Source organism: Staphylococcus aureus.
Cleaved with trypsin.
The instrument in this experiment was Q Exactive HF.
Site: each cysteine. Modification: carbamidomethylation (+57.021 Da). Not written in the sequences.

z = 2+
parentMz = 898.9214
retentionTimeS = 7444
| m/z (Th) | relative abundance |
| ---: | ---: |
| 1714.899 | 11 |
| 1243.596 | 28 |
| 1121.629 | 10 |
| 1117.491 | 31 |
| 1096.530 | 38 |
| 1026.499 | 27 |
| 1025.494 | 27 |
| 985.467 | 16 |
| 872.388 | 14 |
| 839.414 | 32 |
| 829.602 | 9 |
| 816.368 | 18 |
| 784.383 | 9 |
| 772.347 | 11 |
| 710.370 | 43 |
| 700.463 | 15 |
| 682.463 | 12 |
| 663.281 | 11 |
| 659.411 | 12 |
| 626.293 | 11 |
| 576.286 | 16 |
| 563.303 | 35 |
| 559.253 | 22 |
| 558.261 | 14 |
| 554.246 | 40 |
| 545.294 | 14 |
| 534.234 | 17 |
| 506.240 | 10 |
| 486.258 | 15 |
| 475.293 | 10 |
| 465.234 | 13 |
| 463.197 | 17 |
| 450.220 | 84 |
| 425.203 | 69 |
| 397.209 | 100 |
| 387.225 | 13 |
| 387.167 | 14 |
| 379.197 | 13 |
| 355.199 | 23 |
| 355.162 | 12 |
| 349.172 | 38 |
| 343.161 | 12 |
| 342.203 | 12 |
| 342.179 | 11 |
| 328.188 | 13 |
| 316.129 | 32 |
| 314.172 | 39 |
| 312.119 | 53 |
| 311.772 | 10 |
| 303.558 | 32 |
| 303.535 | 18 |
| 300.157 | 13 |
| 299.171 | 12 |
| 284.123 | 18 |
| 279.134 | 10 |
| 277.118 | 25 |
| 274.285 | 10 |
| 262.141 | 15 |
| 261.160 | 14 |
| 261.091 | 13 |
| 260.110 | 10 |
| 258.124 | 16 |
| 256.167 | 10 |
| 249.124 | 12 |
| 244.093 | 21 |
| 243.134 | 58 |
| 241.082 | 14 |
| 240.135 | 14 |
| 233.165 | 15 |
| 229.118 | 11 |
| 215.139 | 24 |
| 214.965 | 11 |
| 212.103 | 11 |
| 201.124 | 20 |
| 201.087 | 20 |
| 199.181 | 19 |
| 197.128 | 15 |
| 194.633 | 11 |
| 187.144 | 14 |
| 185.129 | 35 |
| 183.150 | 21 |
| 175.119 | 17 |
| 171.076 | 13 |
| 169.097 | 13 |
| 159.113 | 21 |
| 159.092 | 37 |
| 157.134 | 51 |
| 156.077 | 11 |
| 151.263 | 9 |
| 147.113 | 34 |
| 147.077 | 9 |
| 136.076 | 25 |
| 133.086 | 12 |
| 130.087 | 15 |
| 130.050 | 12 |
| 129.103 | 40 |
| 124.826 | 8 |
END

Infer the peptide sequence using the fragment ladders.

The precursor is at m/z 898.9214, its charge is 2+, and its neutral mass is 1795.828 Da.

From the C-terminus, the y series, with water plus one proton (19.018) as its origin:
y1 147.113: +128.095 = K
y2 262.141: +115.028 = D
y3 349.172: +87.031 = S
y4 450.220: +101.048 = T
y5 563.303: +113.083 = L/I
y6 710.370: +147.067 = F
y7 839.414: +129.044 = E
y8 1025.494: +186.080 = W
y9 1096.530: +71.036 = A
y10 1243.596: +147.066 = F
Step from the last y ion to MH+: 553.24 = residues not identified by this step

The b ladder begins at 1.007 (a proton) and is read from the N-terminus:
b ion 241.082: +240.075 = residues not identified by this step
b ion 312.119: +71.037 = A
b ion 425.203: +113.084 = L/I
b ion 554.246: +129.043 = E
b ion 772.347: +218.101 = possibly A + F (order not shown)

So far the sequence reads <240.075>ALEFAWEFLTSDK, with masses in place of the unread parts. I and L are not distinguished.

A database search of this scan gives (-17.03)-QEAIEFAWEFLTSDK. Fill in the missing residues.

- (-17.03)-QE: calculated 240.075, observed 240.075
The whole peptide comes to 1795.830 Da, against 1795.828 measured.

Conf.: 99%
Marked peaks: {"y(1)-18": 129.103, "y(1)-17": 130.087, "y(1)": 147.113, "immonium W": 159.092, "b(2)": 241.082, "y(2)": 262.141, "a(3)": 284.123, "b(3)": 312.119, "int EAI": 314.172, "y(3)": 349.172, "int AWE": 387.167, "a(4)": 397.209, "b(4)": 425.203, "y(4)": 450.220, "int WEF": 463.197, "int EFAW": 534.234, "y(5)-18": 545.294, "b(5)": 554.246, "y(5)": 563.303, "y(6)": 710.370, "b(7)": 772.347, "y(7)": 839.414, "y(8)": 1025.494, "y(8)+i": 1026.499, "y(9)": 1096.530, "y(10)": 1243.596}